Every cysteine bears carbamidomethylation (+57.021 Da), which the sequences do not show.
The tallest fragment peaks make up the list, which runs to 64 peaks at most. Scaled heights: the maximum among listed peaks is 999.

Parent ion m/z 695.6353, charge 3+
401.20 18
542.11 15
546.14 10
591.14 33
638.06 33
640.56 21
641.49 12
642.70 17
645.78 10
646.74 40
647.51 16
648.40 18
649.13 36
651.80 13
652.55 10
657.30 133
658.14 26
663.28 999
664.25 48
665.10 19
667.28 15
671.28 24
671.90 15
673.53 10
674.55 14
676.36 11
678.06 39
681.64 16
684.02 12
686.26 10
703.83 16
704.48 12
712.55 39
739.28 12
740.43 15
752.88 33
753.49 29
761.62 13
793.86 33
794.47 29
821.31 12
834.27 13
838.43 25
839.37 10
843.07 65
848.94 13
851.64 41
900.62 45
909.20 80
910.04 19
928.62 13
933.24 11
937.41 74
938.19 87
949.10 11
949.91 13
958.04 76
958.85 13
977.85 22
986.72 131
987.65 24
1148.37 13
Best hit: IGDDYQNVNEVVSHGS[Phospho]GSK
Confidence in the match: tentative, 55%
Could also be: IGDDYQNVNEVVS[Phospho]HGSGSK (speculative, 25%); IGDDYQNVNEVVSHGSGS[Phospho]K (speculative, 20%)
The doubt is over which residue is modified.
Measured neutral mass: 2083.884 Da
Matched peaks for the first candidate:
y8: 838.43
y12²⁺: 640.56
y15²⁺: 843.07
y16²⁺: 900.62
y17²⁺: 958.04
y18²⁺: 986.72
y14-H3PO4²⁺: 712.55
y15-H3PO4²⁺: 793.86
y16-H3PO4²⁺: 851.64
y17-H3PO4²⁺: 909.20
p-H3PO4³⁺: 663.28

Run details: Sample from Arabidopsis thaliana. Conditions of this sample: material: guard cell protoplasts; extract: phosphopeptides (HAMMOC enrichment). The digest was prepared with trypsin. The peptides were measured on LTQ Orbitrap. Fragment m/z values are accurate only to about 0.5.